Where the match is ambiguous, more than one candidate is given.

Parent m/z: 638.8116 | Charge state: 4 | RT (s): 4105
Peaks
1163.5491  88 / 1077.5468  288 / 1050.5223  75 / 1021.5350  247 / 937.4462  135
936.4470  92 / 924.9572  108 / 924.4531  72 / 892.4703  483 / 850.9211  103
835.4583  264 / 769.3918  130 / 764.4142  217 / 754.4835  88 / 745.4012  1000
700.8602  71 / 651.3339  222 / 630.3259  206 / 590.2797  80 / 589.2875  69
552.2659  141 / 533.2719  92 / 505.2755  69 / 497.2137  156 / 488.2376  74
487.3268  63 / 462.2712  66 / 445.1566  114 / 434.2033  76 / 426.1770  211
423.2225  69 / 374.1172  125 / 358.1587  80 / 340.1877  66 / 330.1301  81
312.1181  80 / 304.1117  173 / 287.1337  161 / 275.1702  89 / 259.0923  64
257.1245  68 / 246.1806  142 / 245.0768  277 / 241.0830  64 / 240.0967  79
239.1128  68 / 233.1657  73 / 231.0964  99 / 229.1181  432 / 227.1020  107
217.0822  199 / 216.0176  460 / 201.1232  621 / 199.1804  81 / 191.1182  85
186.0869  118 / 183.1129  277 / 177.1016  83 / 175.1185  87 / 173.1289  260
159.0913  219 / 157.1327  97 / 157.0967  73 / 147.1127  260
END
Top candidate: LDEEAFFYHSNC(cam)REPGIAGLVK 90%
Modified residues: carbamidomethylation on C12
Calculated monoisotopic mass: 2551.2166 Da
Backbone bonds with an ion: 10 of 21
Source protein: Thymocyte nuclear protein 1 (THYN1, A0AAA9TG00)
Protein positions: 108-129
Order not shown by the fragments: L1-D2, E4-F6, S10-E14, P15-I17, A18-L20
Matched peaks: 147.1127: y1 | 201.1232: a2 | 229.1181: b2 | 246.1806: y2 | 358.1587: b3 | 487.3268: y5 | 700.8602: y13(2+) | 754.4835: y8 | 769.3918: y14(2+) | 850.9211: y15(2+) | 924.4531: y16(2+) | 924.9572: y16(2+) isotope

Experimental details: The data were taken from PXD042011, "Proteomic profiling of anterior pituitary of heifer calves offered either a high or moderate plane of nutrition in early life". The sample was sourced from Bos taurus. The sample: material: anterior pituitary; time: 21 weeks of age. The digestion used trypsin. Fragmentation by HCD; spectra measured on Q Exactive HF.